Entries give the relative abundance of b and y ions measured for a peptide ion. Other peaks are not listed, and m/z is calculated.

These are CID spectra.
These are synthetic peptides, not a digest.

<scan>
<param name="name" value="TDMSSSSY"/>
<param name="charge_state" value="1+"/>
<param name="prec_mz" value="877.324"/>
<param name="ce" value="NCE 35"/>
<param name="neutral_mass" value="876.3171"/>
<mz>269.113 348.122 356.145 435.154 443.177 522.186 530.209 609.218 661.250 696.250 776.277</mz>
<h>4 5 6 17 17 35 31 54 51 100 2</h>
<ion>"y(2)" "b(3)" "y(3)" "b(4)" "y(4)" "b(5)" "y(5)" "b(6)" "y(6)" "b(7)" "y(7)"</ion>
</scan>

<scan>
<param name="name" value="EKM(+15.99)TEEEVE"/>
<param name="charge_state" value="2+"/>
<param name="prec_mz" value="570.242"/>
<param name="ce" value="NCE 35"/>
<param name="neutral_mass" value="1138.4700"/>
<mz>247.129 258.145 376.171 405.180 447.181 496.716 505.214 506.228 634.257 635.271 735.304 764.313 882.340 893.356 992.424</mz>
<h>28 3 10 10 17 100 58 33 10 55 28 7 3 20 82</h>
<ion>"y(2)" "b(2)" "y(3)" "b(3)" "b(7)^2" "b(8)^2" "y(4)" "b(4)" "y(5)" "b(5)" "y(6)" "b(6)" "y(7)" "b(7)" "b(8)"</ion>
</scan>

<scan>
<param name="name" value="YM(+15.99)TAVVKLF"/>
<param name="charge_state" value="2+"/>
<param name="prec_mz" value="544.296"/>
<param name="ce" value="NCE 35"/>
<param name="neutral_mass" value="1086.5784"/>
<mz>166.086 253.670 279.170 303.205 311.106 338.723 389.247 405.215 407.265 412.154 461.757 462.765 483.191 506.334 582.259 605.402 676.439 681.328 777.487 809.423 922.507 924.522</mz>
<h>20 2 25 1 49 2 2 9 44 22 86 25 16 33 16 28 26 26 100 18 38 2</h>
<ion>"y(1)" "y(4)^2" "y(2)" "y(5)^2" "b(2)" "y(6)^2" "y(7)^2" "b(7)^2" "y(3)" "b(3)" "b(8)^2" "y(8)^2" "b(4)" "y(4)" "b(5)" "y(5)" "y(6)" "b(6)" "y(7)" "b(7)" "b(8)" "y(8)"</ion>
</scan>